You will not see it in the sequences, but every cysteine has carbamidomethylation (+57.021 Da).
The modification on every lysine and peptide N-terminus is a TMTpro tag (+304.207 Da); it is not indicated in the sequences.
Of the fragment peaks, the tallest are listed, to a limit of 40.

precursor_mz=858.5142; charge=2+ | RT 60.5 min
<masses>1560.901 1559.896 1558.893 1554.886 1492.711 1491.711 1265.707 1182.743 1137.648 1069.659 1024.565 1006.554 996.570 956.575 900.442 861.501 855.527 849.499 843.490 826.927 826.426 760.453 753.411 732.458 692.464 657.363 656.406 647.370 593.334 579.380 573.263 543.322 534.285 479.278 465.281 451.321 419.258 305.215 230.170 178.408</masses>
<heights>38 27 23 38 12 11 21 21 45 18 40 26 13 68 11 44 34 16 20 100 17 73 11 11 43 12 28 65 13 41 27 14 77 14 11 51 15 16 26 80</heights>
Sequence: NDLITYLQK
Estimated probability: 0.99
Other possibilities: none
Modifications: only the fixed ones
Formula: C66[13C]14H132N14[15N]4O22
Calculated monoisotopic mass: 1715.0115 Da
Explained intensity: 59%
Protein match: E3 ubiquitin-protein ligase HECTD1 (HECTD1, Q9ULT8)
Location: 1911-1919
Species: Homo sapiens
Stretches of unproven order: none
Marked peaks:
| m/z | ion |
|---|---|
| 305.215 | whole tag |
| 419.258 | b1 |
| 451.321 | y1 |
| 534.285 | b2 |
| 579.380 | y2 |
| 647.370 | b3 |
| 692.464 | y3 |
| 732.458 | a4 |
| 760.453 | b4 |
| 843.490 | b5-H2O |
| 855.527 | y4 |
| 861.501 | b5 |
| 956.575 | y5 |
| 996.570 | a6 |
| 1006.554 | b6-H2O |
| 1024.565 | b6 |
| 1069.659 | y6 |
| 1137.648 | b7 |
| 1182.743 | y7 |
| 1265.707 | b8 |

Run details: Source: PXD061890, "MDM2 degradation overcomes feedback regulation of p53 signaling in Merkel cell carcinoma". The sample was prepared from Homo sapiens. The proteins underwent trypsin digestion. How were the spectra acquired? On Orbitrap Fusion Lumos, using HCD.